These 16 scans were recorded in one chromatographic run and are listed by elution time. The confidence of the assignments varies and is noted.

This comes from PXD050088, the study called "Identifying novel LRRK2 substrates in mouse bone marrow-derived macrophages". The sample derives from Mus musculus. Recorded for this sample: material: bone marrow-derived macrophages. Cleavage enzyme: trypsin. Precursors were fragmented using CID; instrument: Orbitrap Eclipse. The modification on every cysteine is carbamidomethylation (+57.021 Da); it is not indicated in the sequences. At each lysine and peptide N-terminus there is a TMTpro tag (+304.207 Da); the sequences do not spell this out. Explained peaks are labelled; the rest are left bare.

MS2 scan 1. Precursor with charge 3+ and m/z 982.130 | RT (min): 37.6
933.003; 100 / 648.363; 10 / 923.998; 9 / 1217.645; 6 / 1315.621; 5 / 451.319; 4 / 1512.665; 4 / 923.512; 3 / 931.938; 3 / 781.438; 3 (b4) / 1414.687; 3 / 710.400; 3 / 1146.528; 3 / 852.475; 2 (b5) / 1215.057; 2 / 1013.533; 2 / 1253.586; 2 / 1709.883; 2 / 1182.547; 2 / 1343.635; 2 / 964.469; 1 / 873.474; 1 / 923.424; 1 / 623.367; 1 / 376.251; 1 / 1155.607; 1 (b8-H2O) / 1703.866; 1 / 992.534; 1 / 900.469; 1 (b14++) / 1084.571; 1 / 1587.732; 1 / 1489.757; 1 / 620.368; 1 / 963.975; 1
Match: IHPEASHPAAIQQDS[Phospho]CEEREVR picked at isotope +1
How sure: 50%
Other candidates: IHPEAS[Phospho]HPAAIQQDSCEEREVR picked at isotope +1 (prob. 10%); MRPGTGAERGGLMVSEMESQPPS[Phospho]R (prob. 5%)
Observed mass: 2943.368 Da (M+1 peak)

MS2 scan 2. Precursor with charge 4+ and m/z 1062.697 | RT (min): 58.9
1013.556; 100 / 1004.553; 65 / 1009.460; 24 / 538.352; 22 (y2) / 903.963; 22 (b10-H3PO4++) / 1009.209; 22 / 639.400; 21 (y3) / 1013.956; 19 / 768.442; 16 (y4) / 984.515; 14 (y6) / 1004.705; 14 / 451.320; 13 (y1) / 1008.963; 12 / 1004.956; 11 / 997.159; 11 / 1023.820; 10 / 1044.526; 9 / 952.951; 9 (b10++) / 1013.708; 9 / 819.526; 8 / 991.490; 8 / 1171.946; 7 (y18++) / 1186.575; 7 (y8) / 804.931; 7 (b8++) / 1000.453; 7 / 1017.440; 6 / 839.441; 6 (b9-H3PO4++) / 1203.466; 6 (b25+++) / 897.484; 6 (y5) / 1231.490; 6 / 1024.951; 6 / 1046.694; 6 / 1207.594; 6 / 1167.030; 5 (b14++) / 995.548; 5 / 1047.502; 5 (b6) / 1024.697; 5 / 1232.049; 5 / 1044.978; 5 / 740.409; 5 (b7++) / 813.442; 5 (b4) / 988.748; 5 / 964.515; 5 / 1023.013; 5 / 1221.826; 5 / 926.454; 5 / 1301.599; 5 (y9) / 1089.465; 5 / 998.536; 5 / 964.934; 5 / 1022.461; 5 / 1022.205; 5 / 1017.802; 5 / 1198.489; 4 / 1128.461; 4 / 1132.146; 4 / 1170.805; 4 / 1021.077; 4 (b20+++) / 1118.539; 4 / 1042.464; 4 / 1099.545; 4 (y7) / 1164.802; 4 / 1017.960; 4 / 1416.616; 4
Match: HELEM[Oxidation]SKES[Phospho]EPESDES[Phospho]SDDDSDSEETSK picked at isotope +1
How sure: 40%
Other candidates: HELEM[Oxidation]SKES[Phospho]EPESDESS[Phospho]DDDSDSEETSK picked at isotope +1 (prob. 40%); HELEM[Oxidation]SKES[Phospho]EPES[Phospho]DESSDDDSDSEETSK picked at isotope +1 (prob. 15%)
Observed mass: 4246.759 Da (M+1 peak)

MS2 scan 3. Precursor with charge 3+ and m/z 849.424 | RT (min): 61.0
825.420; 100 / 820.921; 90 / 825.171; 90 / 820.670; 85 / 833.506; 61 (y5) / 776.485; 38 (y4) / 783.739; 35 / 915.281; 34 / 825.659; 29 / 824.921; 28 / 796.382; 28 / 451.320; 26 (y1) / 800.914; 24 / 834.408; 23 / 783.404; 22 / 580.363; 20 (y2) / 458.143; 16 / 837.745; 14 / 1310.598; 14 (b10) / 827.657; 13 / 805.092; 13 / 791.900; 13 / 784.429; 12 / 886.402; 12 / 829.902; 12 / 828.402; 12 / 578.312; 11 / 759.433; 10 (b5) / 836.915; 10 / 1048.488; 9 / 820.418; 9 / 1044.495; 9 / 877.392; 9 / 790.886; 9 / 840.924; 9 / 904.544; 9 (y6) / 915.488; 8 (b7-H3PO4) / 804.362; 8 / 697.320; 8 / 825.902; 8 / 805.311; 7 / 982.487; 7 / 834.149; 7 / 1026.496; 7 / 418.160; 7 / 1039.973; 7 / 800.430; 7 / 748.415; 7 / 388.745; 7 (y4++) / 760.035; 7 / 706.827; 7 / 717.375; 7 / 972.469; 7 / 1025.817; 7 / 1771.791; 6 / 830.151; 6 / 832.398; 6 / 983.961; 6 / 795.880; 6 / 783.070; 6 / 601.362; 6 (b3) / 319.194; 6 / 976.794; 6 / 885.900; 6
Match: PAQSASS[Phospho]PEATSGSAGPVEK
How sure: 70%
Other candidates: PAQSAS[Phospho]SPEATSGSAGPVEK (prob. 20%)
Source protein: Histone-lysine N-methyltransferase NSD3 (Nsd3, Q6P2L6); Observed mass: 2545.250 Da

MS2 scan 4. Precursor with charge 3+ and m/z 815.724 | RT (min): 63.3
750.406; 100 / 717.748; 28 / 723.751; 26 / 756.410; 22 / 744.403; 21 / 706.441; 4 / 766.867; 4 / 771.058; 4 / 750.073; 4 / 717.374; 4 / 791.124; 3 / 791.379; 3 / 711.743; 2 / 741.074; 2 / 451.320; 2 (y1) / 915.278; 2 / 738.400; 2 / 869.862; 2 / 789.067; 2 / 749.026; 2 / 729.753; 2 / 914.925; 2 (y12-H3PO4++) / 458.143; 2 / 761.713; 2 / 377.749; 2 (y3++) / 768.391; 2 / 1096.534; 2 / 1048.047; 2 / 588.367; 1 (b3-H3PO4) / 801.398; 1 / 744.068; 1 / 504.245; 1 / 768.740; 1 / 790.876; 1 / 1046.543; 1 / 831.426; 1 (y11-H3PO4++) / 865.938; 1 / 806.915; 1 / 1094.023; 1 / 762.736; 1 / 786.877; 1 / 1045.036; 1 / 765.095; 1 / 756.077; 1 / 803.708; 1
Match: TLS[Phospho]TRS[Phospho]TANQS[Phospho]FRK
How sure: 30%
Other candidates: TLS[Phospho]T[Phospho]RSTANQS[Phospho]FRK (prob. 15%); TLS[Phospho]TRST[Phospho]ANQS[Phospho]FRK (prob. 10%)
Observed mass: 2444.150 Da

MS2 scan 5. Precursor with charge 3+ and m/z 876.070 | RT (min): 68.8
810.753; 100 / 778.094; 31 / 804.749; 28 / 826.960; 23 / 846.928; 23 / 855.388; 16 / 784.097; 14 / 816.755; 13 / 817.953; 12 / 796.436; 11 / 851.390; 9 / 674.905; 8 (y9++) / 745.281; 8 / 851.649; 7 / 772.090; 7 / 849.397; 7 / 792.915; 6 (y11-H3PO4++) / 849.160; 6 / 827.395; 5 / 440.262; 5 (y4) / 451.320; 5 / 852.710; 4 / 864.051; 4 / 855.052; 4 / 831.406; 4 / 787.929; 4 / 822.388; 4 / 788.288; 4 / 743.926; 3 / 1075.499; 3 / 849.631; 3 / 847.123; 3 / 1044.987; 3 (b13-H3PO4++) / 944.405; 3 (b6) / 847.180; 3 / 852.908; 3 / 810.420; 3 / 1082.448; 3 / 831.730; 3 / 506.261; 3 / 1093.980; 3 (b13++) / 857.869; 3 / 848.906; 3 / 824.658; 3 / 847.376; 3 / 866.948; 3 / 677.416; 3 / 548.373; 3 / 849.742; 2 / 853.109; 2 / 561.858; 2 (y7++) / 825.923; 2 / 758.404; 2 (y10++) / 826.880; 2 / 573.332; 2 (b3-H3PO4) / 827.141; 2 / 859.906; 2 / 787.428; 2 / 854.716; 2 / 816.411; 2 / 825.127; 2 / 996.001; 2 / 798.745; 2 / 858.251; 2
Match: AQS[Phospho]GTDS[Phospho]S[Phospho]PEHKIPAPR
How sure: 65%
Other candidates: AQSGT[Phospho]DS[Phospho]S[Phospho]PEHKIPAPR (prob. 10%)
Observed mass: 2625.188 Da

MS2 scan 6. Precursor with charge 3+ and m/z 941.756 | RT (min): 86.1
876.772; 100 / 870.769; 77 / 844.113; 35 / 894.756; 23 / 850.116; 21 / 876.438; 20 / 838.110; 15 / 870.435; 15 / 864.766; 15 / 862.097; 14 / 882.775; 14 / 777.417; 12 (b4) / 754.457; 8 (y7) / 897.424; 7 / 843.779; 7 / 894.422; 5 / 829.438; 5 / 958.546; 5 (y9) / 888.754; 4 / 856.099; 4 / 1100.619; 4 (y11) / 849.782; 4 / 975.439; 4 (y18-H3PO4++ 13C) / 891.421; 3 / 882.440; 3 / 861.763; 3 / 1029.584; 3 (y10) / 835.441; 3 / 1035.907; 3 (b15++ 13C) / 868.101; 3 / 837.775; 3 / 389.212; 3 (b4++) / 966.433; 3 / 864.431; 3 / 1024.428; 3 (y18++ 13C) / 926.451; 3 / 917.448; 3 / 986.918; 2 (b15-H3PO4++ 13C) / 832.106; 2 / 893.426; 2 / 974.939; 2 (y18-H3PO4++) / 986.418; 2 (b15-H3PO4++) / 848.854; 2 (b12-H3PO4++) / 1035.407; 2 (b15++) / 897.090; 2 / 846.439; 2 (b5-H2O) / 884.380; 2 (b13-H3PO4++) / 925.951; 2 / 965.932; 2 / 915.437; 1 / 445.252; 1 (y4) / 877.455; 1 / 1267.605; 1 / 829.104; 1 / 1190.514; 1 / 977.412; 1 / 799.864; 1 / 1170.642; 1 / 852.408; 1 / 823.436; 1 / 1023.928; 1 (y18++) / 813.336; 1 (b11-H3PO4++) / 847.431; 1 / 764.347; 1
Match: NRSDSS[Phospho]TS[Phospho]RTS[Phospho]AAGFPLVAAQR
How sure: 20%
Other candidates: NRSDS[Phospho]STS[Phospho]RTS[Phospho]AAGFPLVAAQR (prob. 5%); NRSDS[Phospho]S[Phospho]TSRTS[Phospho]AAGFPLVAAQR (prob. 5%); NRSDSS[Phospho]T[Phospho]SRTS[Phospho]AAGFPLVAAQR (prob. 5%)
Observed mass: 2822.246 Da

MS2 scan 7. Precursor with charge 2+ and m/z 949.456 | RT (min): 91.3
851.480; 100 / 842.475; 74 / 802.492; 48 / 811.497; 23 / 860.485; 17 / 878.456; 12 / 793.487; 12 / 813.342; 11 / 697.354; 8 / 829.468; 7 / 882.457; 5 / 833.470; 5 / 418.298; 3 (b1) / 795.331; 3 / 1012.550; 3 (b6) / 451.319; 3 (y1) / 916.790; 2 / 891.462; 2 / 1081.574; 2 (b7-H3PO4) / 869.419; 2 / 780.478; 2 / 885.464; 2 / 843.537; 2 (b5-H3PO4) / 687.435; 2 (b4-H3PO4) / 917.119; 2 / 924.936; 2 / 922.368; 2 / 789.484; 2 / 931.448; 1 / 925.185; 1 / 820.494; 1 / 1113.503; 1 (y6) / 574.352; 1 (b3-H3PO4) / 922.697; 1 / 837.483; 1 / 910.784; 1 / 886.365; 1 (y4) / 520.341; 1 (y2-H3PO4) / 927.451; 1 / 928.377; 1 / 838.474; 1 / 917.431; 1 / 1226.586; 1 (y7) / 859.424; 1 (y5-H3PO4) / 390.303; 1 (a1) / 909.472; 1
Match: LSS[Phospho]LRAS[Phospho]TS[Phospho]K
How sure: 40%
Other candidates: LS[Phospho]SLRAS[Phospho]TS[Phospho]K (prob. 25%); LSS[Phospho]LRAST[Phospho]S[Phospho]K (prob. 5%); LSS[Phospho]LRAS[Phospho]T[Phospho]SK (prob. 5%)
Observed mass: 1896.897 Da

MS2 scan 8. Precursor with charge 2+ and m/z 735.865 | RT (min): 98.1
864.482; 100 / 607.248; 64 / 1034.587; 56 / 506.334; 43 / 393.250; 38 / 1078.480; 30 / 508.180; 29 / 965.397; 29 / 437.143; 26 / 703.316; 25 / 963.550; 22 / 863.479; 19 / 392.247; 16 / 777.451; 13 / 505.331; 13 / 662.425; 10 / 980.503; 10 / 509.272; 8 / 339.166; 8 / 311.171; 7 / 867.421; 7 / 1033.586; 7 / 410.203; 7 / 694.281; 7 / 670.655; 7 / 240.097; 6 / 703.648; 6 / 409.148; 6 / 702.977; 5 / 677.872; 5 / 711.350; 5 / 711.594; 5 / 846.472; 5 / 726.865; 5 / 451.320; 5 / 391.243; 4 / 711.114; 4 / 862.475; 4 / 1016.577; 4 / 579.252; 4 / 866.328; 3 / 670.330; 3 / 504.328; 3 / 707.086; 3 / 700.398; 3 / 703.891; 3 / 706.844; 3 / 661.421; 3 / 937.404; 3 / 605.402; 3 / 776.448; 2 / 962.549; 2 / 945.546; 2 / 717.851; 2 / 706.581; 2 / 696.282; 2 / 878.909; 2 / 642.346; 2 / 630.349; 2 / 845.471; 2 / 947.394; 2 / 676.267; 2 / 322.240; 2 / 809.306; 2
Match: no confident match
Observed mass: 1469.715 Da

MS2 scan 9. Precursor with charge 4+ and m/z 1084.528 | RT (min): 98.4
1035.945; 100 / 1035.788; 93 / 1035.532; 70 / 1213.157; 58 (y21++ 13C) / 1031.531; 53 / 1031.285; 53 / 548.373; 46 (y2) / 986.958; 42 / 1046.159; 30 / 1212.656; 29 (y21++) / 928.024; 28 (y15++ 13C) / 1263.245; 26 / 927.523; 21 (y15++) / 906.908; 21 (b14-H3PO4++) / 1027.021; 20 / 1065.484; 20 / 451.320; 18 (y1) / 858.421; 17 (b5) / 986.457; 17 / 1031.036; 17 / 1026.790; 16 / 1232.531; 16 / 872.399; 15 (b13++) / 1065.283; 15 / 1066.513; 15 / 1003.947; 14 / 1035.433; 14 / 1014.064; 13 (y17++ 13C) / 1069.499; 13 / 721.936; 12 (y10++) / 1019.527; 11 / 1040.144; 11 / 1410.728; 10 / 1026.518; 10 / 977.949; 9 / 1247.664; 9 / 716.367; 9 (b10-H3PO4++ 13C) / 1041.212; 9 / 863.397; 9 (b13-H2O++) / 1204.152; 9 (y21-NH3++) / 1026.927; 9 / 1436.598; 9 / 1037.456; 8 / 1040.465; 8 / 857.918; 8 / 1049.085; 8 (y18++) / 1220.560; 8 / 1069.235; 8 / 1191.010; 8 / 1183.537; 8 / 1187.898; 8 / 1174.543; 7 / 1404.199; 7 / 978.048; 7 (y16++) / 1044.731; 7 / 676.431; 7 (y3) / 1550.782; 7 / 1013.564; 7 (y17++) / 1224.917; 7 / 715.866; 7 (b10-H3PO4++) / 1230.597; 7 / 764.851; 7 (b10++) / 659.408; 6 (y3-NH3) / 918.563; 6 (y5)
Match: TS[Phospho]SVVEEHFQGSAS[Phospho]PTEAATPAAGDRSPALEIQPK picked at isotope +1
How sure: 40%
Other candidates: TSS[Phospho]VVEEHFQGSAS[Phospho]PTEAATPAAGDRSPALEIQPK picked at isotope +1 (prob. 35%); T[Phospho]SSVVEEHFQGSAS[Phospho]PTEAATPAAGDRSPALEIQPK picked at isotope +1 (prob. 5%)
Observed mass: 4334.083 Da (M+1 peak)

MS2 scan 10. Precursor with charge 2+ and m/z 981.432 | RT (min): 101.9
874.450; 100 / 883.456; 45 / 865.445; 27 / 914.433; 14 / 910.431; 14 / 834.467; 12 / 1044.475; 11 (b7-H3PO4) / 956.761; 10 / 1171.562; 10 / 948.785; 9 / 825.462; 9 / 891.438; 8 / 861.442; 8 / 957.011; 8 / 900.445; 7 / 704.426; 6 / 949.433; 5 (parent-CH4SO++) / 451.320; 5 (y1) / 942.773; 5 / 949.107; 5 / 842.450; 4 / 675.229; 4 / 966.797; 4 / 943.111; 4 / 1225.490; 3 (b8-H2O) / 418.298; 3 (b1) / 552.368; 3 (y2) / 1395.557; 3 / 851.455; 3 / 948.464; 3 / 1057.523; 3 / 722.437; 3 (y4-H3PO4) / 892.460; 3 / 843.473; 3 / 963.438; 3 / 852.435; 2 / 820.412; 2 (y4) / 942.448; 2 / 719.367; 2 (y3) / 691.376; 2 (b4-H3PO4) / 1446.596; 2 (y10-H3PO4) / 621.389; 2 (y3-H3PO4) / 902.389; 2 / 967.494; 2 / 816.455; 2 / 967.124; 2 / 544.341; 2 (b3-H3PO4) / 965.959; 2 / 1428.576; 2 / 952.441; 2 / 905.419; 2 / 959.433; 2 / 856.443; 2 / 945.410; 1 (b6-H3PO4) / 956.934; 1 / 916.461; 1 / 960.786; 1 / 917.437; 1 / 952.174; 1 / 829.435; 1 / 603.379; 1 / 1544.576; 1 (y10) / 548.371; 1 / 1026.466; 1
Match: IGS[Phospho]M[Oxidation]SS[Phospho]VTS[Phospho]TK
How sure: 40%
Other candidates: IGS[Phospho]M[Oxidation]S[Phospho]SVTS[Phospho]TK (prob. 30%); IGSM[Oxidation]S[Phospho]S[Phospho]VTS[Phospho]TK (prob. 10%)
Observed mass: 1960.849 Da

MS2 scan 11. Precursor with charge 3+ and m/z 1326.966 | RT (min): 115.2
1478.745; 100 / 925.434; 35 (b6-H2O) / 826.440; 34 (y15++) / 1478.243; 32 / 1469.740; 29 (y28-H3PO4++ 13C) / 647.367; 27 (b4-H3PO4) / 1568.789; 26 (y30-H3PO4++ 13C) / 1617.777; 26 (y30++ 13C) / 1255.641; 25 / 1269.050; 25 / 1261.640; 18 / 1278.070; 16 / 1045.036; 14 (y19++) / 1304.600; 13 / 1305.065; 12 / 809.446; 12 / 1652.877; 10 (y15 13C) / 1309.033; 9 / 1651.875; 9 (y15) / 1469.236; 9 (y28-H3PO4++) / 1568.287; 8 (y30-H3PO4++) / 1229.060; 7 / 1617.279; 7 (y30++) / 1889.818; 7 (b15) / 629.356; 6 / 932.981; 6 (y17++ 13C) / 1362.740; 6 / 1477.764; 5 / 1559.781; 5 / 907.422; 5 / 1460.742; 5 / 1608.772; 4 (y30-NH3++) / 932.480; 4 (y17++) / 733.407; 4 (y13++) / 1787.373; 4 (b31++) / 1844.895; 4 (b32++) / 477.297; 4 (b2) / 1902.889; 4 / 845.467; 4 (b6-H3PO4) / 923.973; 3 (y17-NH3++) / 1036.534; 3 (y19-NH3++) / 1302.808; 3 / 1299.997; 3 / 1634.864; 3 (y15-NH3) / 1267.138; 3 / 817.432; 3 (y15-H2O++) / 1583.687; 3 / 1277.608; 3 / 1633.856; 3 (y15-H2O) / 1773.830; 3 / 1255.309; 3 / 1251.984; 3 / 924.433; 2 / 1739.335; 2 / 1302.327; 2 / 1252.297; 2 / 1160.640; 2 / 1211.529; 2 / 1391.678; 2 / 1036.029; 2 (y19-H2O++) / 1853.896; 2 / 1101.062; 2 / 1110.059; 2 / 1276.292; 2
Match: TAS[Phospho]TPTPPQTGGS[Phospho]LEPQPN[Deamidated]GESPQVAVIIRPDDR picked at isotope +1
How sure: 90%
Source protein: Eukaryotic translation initiation factor 4 gamma 1 (Eif4g1, Q6NZJ6); Observed mass: 3977.876 Da (M+1 peak)

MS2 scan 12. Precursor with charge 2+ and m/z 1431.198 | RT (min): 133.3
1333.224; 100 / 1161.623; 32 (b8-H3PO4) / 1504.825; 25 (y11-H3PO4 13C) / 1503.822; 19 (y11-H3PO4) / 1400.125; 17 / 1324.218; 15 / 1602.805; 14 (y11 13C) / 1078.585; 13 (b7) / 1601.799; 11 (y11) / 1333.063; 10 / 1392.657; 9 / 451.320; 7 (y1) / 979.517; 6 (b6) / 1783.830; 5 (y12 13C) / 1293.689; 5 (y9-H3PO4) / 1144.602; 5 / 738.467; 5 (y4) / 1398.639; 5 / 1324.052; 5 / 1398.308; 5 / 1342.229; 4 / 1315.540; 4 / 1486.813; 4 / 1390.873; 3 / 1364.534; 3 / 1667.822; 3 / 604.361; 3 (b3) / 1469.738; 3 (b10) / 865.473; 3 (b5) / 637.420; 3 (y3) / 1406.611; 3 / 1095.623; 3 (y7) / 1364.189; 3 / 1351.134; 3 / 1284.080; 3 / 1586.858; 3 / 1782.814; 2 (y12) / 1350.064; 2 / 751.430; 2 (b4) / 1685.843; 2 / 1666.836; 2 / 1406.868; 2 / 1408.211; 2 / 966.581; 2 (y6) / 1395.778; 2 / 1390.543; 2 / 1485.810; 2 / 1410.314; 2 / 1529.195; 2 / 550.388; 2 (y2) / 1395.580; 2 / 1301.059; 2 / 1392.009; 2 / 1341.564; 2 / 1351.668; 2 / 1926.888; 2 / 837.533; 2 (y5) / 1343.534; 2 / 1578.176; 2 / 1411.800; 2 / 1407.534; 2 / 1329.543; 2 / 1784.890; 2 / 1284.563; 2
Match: VAEFNNVT[Phospho]PLS[Phospho]EEEVTSVK picked at isotope +1
How sure: 99%
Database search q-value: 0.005; Source protein: Microtubule-associated protein 4 (Map4, P27546); Observed mass: 2860.381 Da (M+1 peak)

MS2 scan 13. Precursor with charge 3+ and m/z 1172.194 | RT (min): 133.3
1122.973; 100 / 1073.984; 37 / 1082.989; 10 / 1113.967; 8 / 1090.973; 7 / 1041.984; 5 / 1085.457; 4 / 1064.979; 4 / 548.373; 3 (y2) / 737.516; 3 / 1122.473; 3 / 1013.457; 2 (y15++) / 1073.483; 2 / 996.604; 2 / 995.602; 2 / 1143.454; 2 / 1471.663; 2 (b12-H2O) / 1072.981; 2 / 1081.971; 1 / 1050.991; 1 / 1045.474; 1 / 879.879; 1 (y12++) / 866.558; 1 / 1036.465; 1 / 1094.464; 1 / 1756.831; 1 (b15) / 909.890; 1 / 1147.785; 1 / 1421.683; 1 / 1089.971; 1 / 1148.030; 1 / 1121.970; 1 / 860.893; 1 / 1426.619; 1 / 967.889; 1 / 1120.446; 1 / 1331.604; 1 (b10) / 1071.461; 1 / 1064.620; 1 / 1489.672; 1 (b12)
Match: TASISSS[Phospho]PSEGTPAVGS[Phospho]YGCTPQS[Phospho]LPK
How sure: 20%
Other candidates: TASISS[Phospho]SPSEGTPAVGSYGCT[Phospho]PQS[Phospho]LPK (prob. 10%); TASISS[Phospho]SPSEGTPAVGS[Phospho]YGCTPQS[Phospho]LPK (prob. 5%); TASIS[Phospho]SSPSEGTPAVGS[Phospho]YGCTPQS[Phospho]LPK (prob. 5%)
Observed mass: 3513.560 Da

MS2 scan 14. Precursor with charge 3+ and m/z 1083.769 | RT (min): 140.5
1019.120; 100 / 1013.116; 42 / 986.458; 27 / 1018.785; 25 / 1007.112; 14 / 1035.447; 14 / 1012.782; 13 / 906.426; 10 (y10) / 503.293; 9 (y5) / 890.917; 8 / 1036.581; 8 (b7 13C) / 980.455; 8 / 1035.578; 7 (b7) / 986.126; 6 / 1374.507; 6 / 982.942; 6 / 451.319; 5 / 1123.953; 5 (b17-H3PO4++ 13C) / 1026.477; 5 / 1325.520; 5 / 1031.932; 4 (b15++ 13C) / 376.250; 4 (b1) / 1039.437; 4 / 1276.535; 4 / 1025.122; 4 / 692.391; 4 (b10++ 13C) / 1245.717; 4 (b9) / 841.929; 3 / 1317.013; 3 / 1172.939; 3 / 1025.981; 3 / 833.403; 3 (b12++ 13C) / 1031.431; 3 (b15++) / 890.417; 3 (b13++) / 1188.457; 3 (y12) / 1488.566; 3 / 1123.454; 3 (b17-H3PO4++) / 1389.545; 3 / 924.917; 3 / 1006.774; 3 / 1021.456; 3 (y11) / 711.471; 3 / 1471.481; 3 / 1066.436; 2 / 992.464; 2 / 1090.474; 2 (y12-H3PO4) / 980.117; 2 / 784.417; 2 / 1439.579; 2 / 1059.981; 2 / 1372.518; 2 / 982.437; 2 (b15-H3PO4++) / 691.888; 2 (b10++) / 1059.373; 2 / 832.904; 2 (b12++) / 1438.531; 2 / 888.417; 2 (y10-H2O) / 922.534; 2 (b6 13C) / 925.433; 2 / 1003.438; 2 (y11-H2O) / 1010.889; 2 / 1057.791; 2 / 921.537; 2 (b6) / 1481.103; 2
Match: APLSFTNPLHS[Phospho]DDS[Phospho]DS[Phospho]DGGSSDGAVTR
How sure: 85%
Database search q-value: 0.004; Source protein: Tyrosine-protein phosphatase non-receptor type 12 (Ptpn12, P35831); Observed mass: 3248.285 Da

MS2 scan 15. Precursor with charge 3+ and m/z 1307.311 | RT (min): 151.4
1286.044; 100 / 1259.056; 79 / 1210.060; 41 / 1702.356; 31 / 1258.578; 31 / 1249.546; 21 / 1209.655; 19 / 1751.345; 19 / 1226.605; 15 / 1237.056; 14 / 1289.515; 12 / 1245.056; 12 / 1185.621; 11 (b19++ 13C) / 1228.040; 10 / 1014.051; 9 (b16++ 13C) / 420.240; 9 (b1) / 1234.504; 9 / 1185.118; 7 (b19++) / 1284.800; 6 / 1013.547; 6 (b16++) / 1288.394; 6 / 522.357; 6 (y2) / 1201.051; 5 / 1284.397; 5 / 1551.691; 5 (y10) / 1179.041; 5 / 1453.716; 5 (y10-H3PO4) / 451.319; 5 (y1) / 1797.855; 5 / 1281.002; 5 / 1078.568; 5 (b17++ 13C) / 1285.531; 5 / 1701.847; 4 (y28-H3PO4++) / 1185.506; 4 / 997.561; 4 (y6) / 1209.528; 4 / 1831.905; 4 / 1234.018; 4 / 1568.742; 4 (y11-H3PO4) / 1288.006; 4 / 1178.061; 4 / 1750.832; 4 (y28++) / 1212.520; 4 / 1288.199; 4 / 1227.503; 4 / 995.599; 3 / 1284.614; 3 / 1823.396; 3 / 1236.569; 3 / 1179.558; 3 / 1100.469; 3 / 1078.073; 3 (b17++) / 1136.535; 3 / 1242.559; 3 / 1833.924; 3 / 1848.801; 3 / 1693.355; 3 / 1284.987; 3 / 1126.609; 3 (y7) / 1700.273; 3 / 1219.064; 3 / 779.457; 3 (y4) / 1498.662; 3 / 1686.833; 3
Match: N[Deamidated]GQEPVRPGLPVTFIDEVDS[Phospho]EEEAFQEAK
How sure: 90%
Source protein: Taperin (Tprn, A2AI08); Observed mass: 3918.911 Da

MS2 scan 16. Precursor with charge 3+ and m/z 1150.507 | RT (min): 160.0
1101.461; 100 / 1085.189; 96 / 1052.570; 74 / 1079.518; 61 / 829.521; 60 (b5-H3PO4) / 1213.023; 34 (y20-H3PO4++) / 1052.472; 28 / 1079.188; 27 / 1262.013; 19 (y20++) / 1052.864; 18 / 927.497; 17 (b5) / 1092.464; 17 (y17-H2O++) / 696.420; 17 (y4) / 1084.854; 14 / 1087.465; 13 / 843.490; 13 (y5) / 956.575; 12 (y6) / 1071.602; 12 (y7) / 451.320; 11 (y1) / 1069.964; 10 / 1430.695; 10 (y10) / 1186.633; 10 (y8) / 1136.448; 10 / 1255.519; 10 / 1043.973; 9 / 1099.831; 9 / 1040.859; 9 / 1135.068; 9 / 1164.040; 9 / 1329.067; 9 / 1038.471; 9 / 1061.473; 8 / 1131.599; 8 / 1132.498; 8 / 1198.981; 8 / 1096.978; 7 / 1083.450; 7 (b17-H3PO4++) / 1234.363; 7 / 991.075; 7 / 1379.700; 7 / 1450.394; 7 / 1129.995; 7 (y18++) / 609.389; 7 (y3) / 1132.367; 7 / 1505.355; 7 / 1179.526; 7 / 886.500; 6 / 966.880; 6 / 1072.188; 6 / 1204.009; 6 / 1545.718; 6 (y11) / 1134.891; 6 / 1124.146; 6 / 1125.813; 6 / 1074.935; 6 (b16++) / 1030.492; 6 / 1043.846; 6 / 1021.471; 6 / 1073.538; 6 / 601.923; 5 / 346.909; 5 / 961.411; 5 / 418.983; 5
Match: IRS[Phospho]SVPS[Phospho]GGS[Phospho]LFGDDEDDDLFSSAK
How sure: 55%
Other candidates: IRSS[Phospho]VPS[Phospho]GGS[Phospho]LFGDDEDDDLFSSAK (prob. 35%)
Source protein: WASH complex subunit 2 (Washc2, Q6PGL7); Observed mass: 3448.499 Da